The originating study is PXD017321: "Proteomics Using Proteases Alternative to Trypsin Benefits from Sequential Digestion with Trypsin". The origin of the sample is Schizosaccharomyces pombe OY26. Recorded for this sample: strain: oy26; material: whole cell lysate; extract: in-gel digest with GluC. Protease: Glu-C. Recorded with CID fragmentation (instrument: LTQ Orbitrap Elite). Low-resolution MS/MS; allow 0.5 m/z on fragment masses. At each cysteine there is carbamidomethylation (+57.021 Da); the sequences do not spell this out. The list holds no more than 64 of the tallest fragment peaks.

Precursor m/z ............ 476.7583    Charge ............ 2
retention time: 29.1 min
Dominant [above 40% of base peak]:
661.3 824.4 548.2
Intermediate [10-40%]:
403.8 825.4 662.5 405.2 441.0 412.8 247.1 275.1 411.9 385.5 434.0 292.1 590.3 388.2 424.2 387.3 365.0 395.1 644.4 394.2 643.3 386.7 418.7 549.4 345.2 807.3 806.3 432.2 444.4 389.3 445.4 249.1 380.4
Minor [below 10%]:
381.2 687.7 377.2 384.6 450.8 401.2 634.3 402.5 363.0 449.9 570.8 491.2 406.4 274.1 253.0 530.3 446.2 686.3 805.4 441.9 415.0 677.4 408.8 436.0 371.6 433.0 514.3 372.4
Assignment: KYLGKNTE
Conf.: 0.80
Next best: QYIGKEKS, 0.10; KYIGKSEQ, 0.05
Observed mass: 951.502 Da
What each peak is (top candidate): 249.1 [y2], 274.1 [b2-H2O], 275.1 [b2-NH3], 292.1 [b2], 345.2 [y3-H2O], 363.0 [y3], 377.2 [a3], 387.3 [b3-H2O], 388.2 [b3-NH3], 405.2 [b3], 406.4 [b3 isotope], 412.8 [y7++], 491.2 [y4], 530.3 [y5-H2O], 548.2 [y5], 549.4 [y5 isotope], 590.3 [b5], 643.3 [y6-H2O], 661.3 [y6], 662.5 [y6 isotope], 686.3 [b6-H2O], 805.4 [b7], 824.4 [y7], 825.4 [y7 isotope]